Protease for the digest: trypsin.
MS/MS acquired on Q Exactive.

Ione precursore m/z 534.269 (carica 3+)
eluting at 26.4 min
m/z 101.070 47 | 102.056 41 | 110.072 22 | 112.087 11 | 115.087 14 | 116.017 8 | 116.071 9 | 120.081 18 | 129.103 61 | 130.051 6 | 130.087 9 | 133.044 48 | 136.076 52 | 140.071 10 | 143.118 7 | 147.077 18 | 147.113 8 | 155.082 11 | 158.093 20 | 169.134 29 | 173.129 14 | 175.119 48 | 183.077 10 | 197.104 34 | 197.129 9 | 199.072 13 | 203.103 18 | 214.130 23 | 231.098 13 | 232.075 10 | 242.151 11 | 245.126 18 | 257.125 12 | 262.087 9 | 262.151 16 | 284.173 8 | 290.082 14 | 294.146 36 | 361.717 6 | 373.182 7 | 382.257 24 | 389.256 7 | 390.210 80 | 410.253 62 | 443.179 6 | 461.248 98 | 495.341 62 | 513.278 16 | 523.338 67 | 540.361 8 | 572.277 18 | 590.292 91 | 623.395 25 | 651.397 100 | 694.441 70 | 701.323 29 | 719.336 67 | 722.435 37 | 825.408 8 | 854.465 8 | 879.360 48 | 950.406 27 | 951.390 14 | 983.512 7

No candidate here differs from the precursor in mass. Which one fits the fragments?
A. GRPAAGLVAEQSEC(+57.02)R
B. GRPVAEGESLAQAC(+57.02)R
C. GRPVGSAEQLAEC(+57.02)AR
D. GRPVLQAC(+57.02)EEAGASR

Option D, GRPVLQAC(+57.02)EEAGASR. Looking at matched b and y ions, we get 5 for A, 3 for B, 4 for C and 14 for D.

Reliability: 99%
Peak labels:
ion	m/z
immonium Q	101.070
immonium E	102.056
immonium R-NH3	112.087
immonium C(cam)	133.044
y1-NH3	158.093
internal PV-CO	169.134
y1	175.119
b2-NH3	197.104
internal PV	197.129
b2	214.130
internal AC(+57.02)	232.075
internal LQ	242.151
y2-NH3	245.126
internal C(+57.02)E-CO	262.087
y2	262.151
internal C(+57.02)E	290.082
b7^2+	361.717
y4-NH3	373.182
a4	382.257
y4	390.210
b4	410.253
y5	461.248
a5	495.341
b5	523.338
y6-H2O	572.277
y6	590.292
b6	651.397
a7	694.441
y7-H2O	701.323
y7	719.336
b7	722.435
y8	879.360
y9	950.406